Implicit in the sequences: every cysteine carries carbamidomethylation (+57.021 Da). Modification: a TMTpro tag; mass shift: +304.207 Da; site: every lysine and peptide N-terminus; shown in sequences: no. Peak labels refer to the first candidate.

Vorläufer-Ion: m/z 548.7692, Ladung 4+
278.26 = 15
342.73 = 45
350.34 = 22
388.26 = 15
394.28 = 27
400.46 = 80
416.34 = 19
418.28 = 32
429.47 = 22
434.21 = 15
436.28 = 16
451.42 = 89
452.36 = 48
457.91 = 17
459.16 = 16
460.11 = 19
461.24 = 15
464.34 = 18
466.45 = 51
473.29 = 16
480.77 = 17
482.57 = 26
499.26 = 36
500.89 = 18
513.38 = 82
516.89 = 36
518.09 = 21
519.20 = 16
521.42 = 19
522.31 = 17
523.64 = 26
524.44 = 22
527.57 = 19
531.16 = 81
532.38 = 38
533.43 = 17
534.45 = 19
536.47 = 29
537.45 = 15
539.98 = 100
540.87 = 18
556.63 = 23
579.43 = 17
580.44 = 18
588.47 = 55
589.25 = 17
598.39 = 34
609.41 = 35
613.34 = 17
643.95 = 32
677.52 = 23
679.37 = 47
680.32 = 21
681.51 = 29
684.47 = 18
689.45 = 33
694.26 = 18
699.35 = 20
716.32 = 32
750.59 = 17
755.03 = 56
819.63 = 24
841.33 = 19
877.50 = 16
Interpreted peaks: 278.26 is b2^2 | 342.73 is b3^2 | 416.34 is b4^2 | 418.28 is b1 | 480.77 is b5^2 | 588.47 is y4 | 609.41 is b7^2 | 681.51 is y10^2 | 684.47 is b3 | 689.45 is b8^2 | 699.35 is y5-NH3 | 716.32 is y5 | 755.03 is y11^2 | 819.63 is y12^2
Candidate sequences:
- LHEFEEQCVQEHFR (near certain)
PTMs: only the fixed ones; Monoisotopic mass: 2191.0441 Da; Error: +1.6 ppm; Explained intensity: 23%; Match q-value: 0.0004; Observed mass: 2191.048 Da; Stretches of unproven order: E6-Q7, E11-R14

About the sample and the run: The biological material was derived from Homo sapiens. Experimental condition: material: retina (macular punch inferior to fovea); mixed in multiplex: post-mortem interval 12 h and 18 h, 7 donors; fraction: high pH fraction 20% acetonitrile. Digestion protease: trypsin. Instrument: Orbitrap Eclipse, CID. Fragment tolerance: 0.5 m/z.